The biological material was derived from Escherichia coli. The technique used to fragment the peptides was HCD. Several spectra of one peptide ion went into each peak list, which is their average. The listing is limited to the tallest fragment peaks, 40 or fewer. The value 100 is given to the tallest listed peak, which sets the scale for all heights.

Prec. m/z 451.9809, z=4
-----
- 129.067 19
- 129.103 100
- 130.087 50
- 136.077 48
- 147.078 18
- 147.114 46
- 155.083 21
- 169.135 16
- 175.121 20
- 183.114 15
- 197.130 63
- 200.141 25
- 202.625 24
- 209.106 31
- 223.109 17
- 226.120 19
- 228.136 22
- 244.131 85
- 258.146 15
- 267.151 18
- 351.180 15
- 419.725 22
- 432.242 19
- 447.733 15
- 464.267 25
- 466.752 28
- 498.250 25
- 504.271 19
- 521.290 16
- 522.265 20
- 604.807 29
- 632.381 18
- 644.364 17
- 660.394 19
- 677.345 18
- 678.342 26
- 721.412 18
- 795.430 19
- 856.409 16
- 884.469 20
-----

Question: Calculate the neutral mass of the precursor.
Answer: It is 1803.894 Da, since (m/z − 1.00728) × 4 gives that value.

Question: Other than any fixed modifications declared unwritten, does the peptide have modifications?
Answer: No, none to report.

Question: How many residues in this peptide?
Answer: Residue count: 14.

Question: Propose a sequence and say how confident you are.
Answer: QIAHFFEHYKDLEK
Confidence: secure

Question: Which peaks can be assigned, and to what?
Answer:
mz,ion
129.103,y1-H2O+
130.087,y1-NH3+
136.077,imm. Y
147.114,y1+
209.106,int(AH)
244.131,int(KD)
258.146,y2-H2O+
432.242,b4-H2O+
447.733,parent-NH3++++
466.752,y7++
498.250,y11+++
504.271,y4+
522.265,y8-H2O++
604.807,y9++
678.342,y10++
795.430,y6+
856.409,b7-NH3+